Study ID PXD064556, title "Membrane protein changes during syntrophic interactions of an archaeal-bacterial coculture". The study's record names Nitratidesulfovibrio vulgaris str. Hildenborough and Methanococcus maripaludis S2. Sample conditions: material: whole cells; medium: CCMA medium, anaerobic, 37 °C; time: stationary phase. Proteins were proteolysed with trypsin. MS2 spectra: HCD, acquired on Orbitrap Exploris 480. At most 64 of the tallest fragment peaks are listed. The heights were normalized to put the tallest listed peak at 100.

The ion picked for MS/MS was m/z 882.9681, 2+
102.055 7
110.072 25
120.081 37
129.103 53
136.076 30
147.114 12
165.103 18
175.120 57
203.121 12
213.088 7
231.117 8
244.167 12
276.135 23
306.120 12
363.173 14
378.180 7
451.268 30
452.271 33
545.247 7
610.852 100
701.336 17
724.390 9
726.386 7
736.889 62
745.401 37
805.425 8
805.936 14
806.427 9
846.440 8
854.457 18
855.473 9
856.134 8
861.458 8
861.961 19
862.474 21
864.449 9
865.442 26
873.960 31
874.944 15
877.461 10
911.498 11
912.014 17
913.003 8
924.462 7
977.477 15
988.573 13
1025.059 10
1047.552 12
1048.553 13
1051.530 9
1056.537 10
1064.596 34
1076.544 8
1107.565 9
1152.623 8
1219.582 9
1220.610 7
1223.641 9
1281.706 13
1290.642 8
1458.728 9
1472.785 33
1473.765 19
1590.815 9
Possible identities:
- FQPGDRPLQLAFGYR - 99%
Mods: none; Calculated monoisotopic mass: 1763.9107 Da; Precursor error: +6.2 ppm; Explained intensity: 44%; Bonds covered: 6 of 14; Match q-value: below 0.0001; Source protein: Lipoprotein, putative (DVU_2523, Q728S9); Organism: Nitratidesulfovibrio vulgaris; Order taken from the database: F1-Q2, P3-D5, P7-L8, Q9-L10, A11-Y14
Peak labels:
m/z 175.120: y1
m/z 854.457: y7
m/z 1064.596: y9
m/z 610.852: y10++
m/z 745.401: y13++
m/z 276.135: b2
m/z 701.336: b6
m/z 1152.623: b10
m/z 1590.815: b14
m/z 378.180: y3-NH3
m/z 1472.785: y13-NH3
m/z 736.889: y13-NH3++
m/z 873.960: prec-H2O++
m/z 120.081: imm F
m/z 136.076: imm Y